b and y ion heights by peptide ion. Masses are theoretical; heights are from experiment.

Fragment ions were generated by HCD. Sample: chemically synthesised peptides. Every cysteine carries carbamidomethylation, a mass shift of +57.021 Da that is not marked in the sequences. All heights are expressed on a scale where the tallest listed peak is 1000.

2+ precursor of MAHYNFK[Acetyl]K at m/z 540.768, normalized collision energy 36
m=147.113;h=710 [y1]
m=317.218;h=910 [y2]
m=340.144;h=810 [b3]
m=439.730;h=1000 [y6²⁺]
m=464.287;h=300 [y3]
m=475.248;h=50 [y7²⁺]
m=578.330;h=430 [y4]
m=617.250;h=240 [b5]
m=741.393;h=820 [y5]
m=764.318;h=230 [b6]
m=878.452;h=250 [y6]
m=949.489;h=70 [y7]

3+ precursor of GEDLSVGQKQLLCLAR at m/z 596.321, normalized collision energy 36
m=175.119;h=180 [y1]
m=187.071;h=1000 [b2]
m=246.156;h=100 [y2]
m=302.098;h=620 [b3]
m=359.240;h=120 [y3]
m=501.300;h=150 [y8²⁺]
m=519.271;h=580 [y4]
m=593.840;h=270 [y10²⁺]
m=632.355;h=650 [y5]
m=643.374;h=170 [y11²⁺]
m=686.890;h=320 [y12²⁺]
m=743.432;h=90 [y13²⁺]
m=745.439;h=630 [y6]
m=800.946;h=150 [y14²⁺]
m=873.497;h=810 [y7]
m=1001.592;h=430 [y8]
m=1042.516;h=20 [b10]
m=1129.651;h=50 [y9]
m=1186.672;h=290 [y10]
m=1285.741;h=20 [y11]

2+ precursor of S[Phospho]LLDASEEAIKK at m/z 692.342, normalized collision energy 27
m=147.113;h=100 [y1]
m=275.208;h=180 [y2]
m=281.090;h=190 [b2]
m=388.292;h=50 [y3]
m=394.174;h=220 [b3]
m=438.245;h=30 [y8²⁺]
m=459.329;h=70 [y4]
m=495.759;h=90 [y9²⁺]
m=509.201;h=60 [b4]
m=552.301;h=510 [y10²⁺]
m=580.238;h=20 [b5]
m=588.372;h=90 [y5]
m=608.843;h=90 [y11²⁺]
m=717.414;h=90 [y6]
m=804.446;h=390 [y7]
m=875.483;h=400 [y8]
m=990.510;h=1000 [y9]
m=1103.594;h=230 [y10]

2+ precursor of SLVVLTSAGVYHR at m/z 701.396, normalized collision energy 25
m=175.119;h=100 [y1]
m=201.123;h=310 [b2]
m=300.192;h=590 [b3]
m=312.178;h=60 [y2]
m=399.260;h=330 [b4]
m=445.728;h=30 [y8²⁺]
m=475.241;h=160 [y3]
m=502.270;h=70 [y9²⁺]
m=512.344;h=140 [b5]
m=551.804;h=310 [y10²⁺]
m=574.310;h=60 [y4]
m=601.338;h=330 [y11²⁺]
m=613.392;h=80 [b6]
m=631.331;h=370 [y5]
m=702.368;h=300 [y6]
m=771.461;h=20 [b8]
m=789.400;h=450 [y7]
m=828.483;h=20 [b9]
m=890.448;h=1000 [y8]
m=927.551;h=20 [b10]
m=1003.532;h=700 [y9]
m=1102.600;h=430 [y10]
m=1201.669;h=80 [y11]
m=1227.673;h=20 [b12]

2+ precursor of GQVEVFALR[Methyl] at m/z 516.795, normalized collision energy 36
m=186.087;h=1000 [b2]
m=189.135;h=240 [y1]
m=260.666;h=10 [y4²⁺]
m=285.156;h=130 [b3]
m=302.219;h=60 [y2]
m=373.256;h=150 [y3]
m=414.198;h=30 [b4]
m=520.324;h=520 [y4]
m=619.393;h=550 [y5]
m=748.435;h=770 [y6]
m=847.504;h=610 [y7]

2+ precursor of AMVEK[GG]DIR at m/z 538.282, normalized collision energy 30
m=175.119;h=150 [y1]
m=203.085;h=500 [b2]
m=288.203;h=570 [y2]
m=302.153;h=80 [b3]
m=387.709;h=50 [y5²⁺]
m=403.230;h=100 [y3]
m=431.196;h=20 [b4]
m=437.243;h=320 [y6²⁺]
m=502.763;h=110 [y7²⁺]
m=645.368;h=330 [y4]
m=673.334;h=20 [b5]
m=774.410;h=820 [y5]
m=788.361;h=70 [b6]
m=873.479;h=1000 [y6]
m=901.445;h=20 [b7]
m=1004.519;h=40 [y7]

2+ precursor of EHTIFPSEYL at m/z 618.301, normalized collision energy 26
m=132.102;h=200 [y1]
m=267.109;h=50 [b2]
m=295.165;h=560 [y2]
m=363.184;h=40 [b6²⁺]
m=368.156;h=70 [b3]
m=424.208;h=20 [y3]
m=471.222;h=60 [b8²⁺]
m=481.241;h=140 [b4]
m=511.240;h=20 [y4]
m=552.753;h=40 [b9²⁺]
m=608.293;h=220 [y5]
m=628.309;h=560 [b5]
m=725.362;h=40 [b6]
m=755.361;h=60 [y6]
m=812.394;h=60 [b7]
m=941.436;h=1000 [b8]
m=1104.500;h=270 [b9]

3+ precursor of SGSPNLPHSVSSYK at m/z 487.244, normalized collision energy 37
m=145.061;h=790 [b2]
m=147.113;h=340 [y1]
m=232.093;h=200 [b3]
m=310.176;h=230 [y2]
m=395.696;h=30 [b8²⁺]
m=397.208;h=120 [y3]
m=404.203;h=350 [y7²⁺]
m=452.730;h=390 [y8²⁺]
m=484.240;h=300 [y4]
m=509.272;h=50 [y9²⁺]
m=532.262;h=20 [b11²⁺]
m=566.293;h=50 [y10²⁺]
m=583.309;h=180 [y5]
m=614.820;h=80 [y11²⁺]
m=653.325;h=30 [b7]
m=670.341;h=610 [y6]
m=790.384;h=30 [b8]
m=807.400;h=290 [y7]
m=904.452;h=1000 [y8]
m=1017.536;h=90 [y9]
m=1131.579;h=60 [y10]

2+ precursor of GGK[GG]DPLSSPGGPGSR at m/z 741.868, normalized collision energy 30
m=175.119;h=20 [y1]
m=357.188;h=300 [b3]
m=416.225;h=40 [y4]
m=472.215;h=360 [b4]
m=506.265;h=60 [y11²⁺]
m=530.268;h=30 [y6]
m=569.268;h=10 [b5]
m=627.321;h=360 [y7]
m=682.352;h=120 [b6]
m=684.847;h=120 [y13²⁺]
m=713.358;h=40 [y14²⁺]
m=714.353;h=220 [y8]
m=769.384;h=70 [b7]
m=801.385;h=330 [y9]
m=856.416;h=110 [b8]
m=914.469;h=70 [y10]
m=1010.490;h=20 [b10]
m=1011.522;h=1000 [y11]
m=1126.549;h=280 [y12]

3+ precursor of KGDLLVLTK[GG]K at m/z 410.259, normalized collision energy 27
m=147.113;h=20 [y1]
m=186.124;h=10 [b2]
m=245.653;h=10 [y3²⁺]
m=264.163;h=10 [b5²⁺]
m=301.151;h=80 [b3]
m=302.195;h=70 [y4²⁺]
m=351.729;h=10 [y5²⁺]
m=389.251;h=200 [y2]
m=414.235;h=450 [b4]
m=490.298;h=680 [y3]
m=527.319;h=1000 [b5]
m=603.382;h=800 [y4]
m=626.387;h=550 [b6]
m=702.451;h=190 [y5]
m=739.471;h=40 [b7]

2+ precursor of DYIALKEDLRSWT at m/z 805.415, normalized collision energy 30
m=279.098;h=967 [b2]
m=392.182;h=1000 [b3]
m=393.177;h=100 [y3]
m=463.219;h=867 [b4]
m=517.767;h=167 [y8²⁺]
m=549.278;h=100 [y4]
m=574.309;h=167 [y9²⁺]
m=576.303;h=133 [b5]
m=609.330;h=100 [b10²⁺]
m=609.828;h=467 [y10²⁺]
m=662.362;h=767 [y5]
m=666.370;h=400 [y11²⁺]
m=745.886;h=133 [b12²⁺]
m=747.901;h=233 [y12²⁺]
m=777.389;h=267 [y6]
m=833.440;h=67 [b7]
m=906.432;h=767 [y7]
m=948.467;h=200 [b8]
m=1034.526;h=1000 [y8]
m=1147.611;h=567 [y9]
m=1218.648;h=633 [y10]
m=1331.732;h=67 [y11]

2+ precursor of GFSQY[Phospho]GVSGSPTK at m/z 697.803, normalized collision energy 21
m=147.113;h=20 [y1]
m=205.097;h=60 [b2]
m=292.129;h=40 [b3]
m=345.213;h=150 [y3]
m=420.188;h=30 [b4]
m=432.245;h=40 [y4]
m=489.267;h=100 [y5]
m=552.242;h=220 [y10²⁺]
m=576.299;h=260 [y6]
m=595.758;h=1000 [y11²⁺]
m=663.217;h=120 [b5]
m=669.292;h=30 [y12²⁺]
m=675.367;h=20 [y7]
m=720.239;h=10 [b6]
m=732.389;h=240 [y8]
m=819.307;h=120 [b7]
m=906.339;h=50 [b8]
m=963.361;h=20 [b9]
m=975.418;h=200 [y9]
m=1050.393;h=80 [b10]
m=1103.477;h=50 [y10]
m=1190.509;h=80 [y11]
m=1248.493;h=20 [b12]